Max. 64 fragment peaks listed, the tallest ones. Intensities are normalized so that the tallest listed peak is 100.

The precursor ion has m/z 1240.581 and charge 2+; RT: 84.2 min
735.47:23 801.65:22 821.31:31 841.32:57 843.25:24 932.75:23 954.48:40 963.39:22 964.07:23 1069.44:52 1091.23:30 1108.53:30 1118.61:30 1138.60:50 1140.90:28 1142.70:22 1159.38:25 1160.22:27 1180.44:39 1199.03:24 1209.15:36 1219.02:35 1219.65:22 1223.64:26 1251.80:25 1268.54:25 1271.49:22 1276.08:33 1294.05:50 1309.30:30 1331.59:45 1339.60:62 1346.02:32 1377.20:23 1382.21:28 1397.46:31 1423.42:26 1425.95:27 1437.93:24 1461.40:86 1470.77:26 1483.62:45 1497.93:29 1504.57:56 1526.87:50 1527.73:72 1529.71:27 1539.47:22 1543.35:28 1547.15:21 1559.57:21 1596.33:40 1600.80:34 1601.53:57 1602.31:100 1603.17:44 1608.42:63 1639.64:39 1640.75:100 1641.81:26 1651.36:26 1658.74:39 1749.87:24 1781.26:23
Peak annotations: [(735.47, "y6"), (841.32, "b5"), (954.48, "b6"), (1142.70, "b8"), (1526.87, "y14"), (1529.71, "b12"), (1639.64, "y15"), (1640.75, "b13-H2O"), (1658.74, "b13")]
Likeliest peptide: (+304.21)-NGSYDIGMAC(+57.02)GVESMTLSQR (confidence 90%)
Modified residues: a TMTpro tag on the N-terminus and carbamidomethylation on C10 | Monoisotopic mass: 2479.1466 Da | Cleavages seen: 6 of 19 | Source protein: 3-ketoacyl-CoA thiolase B, peroxisomal (Acaa1b, Q8VCH0) | Residues: 139-158 | Observed mass: 2479.147 Da | Residues the ladder does not order: N1-D5, G7-M8, A9-V12, M15-R20

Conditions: The sample material stems from Mus musculus. Conditions of this sample: material: liver; mixed channels: liver from 8 mouse strains (129S1/SvImJ, A/J, C57BL/6J, CAST/EiJ, NOD/ShiLtJ, NZO/HlLtJ, PWK/PhJ, WSB/EiJ). The enzyme used for digestion was trypsin. Fragmentation: CID; instrument: Orbitrap Eclipse. The fragment scans are low resolution (about ±0.5 m/z).